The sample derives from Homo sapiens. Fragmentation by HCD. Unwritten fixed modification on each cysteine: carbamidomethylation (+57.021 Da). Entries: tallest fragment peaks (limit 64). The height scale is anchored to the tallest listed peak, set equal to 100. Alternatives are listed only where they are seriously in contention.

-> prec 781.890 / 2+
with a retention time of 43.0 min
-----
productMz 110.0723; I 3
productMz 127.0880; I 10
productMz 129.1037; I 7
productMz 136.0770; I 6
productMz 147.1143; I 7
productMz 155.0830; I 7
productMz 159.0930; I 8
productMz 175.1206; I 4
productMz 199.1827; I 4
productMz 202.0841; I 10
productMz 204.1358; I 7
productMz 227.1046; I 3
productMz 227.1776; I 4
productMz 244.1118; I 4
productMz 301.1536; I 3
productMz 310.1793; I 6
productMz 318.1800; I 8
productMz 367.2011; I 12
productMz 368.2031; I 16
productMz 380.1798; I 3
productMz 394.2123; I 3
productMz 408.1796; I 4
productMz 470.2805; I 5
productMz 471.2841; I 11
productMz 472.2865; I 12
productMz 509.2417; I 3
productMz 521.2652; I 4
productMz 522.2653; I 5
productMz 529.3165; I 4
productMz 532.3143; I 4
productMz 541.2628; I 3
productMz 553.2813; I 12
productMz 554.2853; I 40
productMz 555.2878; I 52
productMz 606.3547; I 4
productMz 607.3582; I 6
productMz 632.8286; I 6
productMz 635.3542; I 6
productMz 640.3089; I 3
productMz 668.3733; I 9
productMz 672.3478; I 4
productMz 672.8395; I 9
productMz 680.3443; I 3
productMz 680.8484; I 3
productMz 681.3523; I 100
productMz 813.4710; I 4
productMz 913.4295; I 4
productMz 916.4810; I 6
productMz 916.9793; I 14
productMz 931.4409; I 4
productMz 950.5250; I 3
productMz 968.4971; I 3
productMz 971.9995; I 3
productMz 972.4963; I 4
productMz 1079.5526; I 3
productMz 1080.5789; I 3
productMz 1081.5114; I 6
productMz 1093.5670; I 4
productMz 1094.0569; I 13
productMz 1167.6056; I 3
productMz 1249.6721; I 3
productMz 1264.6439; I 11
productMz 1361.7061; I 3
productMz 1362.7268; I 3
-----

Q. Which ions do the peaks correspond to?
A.
129.1037: y1-H2O+
136.0770: imm Y
147.1143: y1+
159.0930: imm W
202.0841: b2+
204.1358: y2+
301.1536: y3-NH3+
318.1800: y3+
394.2123: y7-H2O++
532.3143: y5+
632.8286: y11++
672.3478: y12-H2O++
672.8395: y12-NH3++
681.3523: y12++
968.4971: y8+
1264.6439: y11+
1361.7061: y12+

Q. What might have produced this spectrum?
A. SNPPAQYSWTINGK
Estimated confidence: 99%

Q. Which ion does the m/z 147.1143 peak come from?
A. m/z 147.1143 is labelled y1+, which refers to the last residue (K), charge 1+.